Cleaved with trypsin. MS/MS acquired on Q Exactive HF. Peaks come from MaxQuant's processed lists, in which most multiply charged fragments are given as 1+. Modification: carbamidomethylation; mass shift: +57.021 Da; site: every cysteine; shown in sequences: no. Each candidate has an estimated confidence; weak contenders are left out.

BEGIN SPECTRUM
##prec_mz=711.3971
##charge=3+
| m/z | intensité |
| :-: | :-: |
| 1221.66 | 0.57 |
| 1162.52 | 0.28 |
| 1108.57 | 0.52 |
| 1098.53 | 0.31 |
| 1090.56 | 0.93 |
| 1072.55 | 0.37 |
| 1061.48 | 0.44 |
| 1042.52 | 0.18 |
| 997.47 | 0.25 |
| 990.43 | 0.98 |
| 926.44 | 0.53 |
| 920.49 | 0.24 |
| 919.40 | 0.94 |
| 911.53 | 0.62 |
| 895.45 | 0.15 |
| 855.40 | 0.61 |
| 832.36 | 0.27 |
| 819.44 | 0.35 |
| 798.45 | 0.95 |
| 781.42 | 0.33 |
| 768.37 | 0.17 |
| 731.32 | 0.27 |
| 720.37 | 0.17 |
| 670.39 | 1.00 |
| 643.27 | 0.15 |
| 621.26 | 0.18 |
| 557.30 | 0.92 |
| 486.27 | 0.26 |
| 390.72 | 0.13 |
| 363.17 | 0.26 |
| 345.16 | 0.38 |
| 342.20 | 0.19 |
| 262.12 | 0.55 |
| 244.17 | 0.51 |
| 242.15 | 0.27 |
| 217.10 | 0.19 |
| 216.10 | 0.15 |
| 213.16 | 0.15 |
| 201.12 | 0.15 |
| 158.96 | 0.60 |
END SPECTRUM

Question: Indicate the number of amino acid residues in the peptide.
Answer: Peptide length = 19 residues.

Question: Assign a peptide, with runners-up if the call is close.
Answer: KPLM[Oxidation]AYVTSTLIQLANQPK
Confidence: 99%

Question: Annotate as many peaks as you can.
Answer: 244.17 is y2, 670.39 is y6, 798.45 is y7, 911.53 is y8, 720.37 is b6, 819.44 is b7, 920.49 is b8, 1108.57 is b10, 1221.66 is b11, 781.42 is y7-NH3, 1090.56 is b10-H2O, 201.12 is internal VT, 242.15 is internal IQ

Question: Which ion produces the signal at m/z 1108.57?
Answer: The annotation at m/z 1108.57 is b10, which stands for the first 10 residues (KPLMAYVTST), charge 1+.